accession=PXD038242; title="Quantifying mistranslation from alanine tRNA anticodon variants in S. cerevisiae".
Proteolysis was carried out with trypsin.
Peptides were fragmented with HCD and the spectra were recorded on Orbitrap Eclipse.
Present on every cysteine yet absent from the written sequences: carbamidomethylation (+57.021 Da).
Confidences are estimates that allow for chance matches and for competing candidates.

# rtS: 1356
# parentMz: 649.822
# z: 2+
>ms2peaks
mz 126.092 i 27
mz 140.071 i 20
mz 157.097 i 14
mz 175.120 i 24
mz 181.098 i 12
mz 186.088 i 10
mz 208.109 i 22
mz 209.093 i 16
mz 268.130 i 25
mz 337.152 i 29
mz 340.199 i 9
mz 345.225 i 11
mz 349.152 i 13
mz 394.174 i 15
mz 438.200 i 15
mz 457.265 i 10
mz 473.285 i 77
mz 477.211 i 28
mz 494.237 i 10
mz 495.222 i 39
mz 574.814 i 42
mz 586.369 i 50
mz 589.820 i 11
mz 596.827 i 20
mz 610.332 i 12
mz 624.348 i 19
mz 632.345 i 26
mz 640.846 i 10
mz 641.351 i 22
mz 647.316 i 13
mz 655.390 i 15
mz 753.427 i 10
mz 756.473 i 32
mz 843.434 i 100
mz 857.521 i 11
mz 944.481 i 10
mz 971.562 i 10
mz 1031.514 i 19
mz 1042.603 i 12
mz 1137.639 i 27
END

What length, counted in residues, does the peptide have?
Its length is 11 residues.

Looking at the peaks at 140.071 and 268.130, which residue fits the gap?
The residue matching the gap of 128.059 is glutamine (Q), residue mass 128.059.

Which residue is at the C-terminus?
R = arginine.

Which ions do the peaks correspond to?
y1 +R at 175.120 | y7 at 843.434 | y8 +T at 944.481 | y9 +S at 1031.514 | b1 +[Acetyl]-P at 140.071 | b2 +Q at 268.130 | b3-H2O at 337.152 | b4-H2O at 438.200

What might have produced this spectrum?
[Acetyl]-PQSTPSQEVQR (99%)

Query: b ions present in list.
b1 and b2.

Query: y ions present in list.
y1, y7, y8 and y9.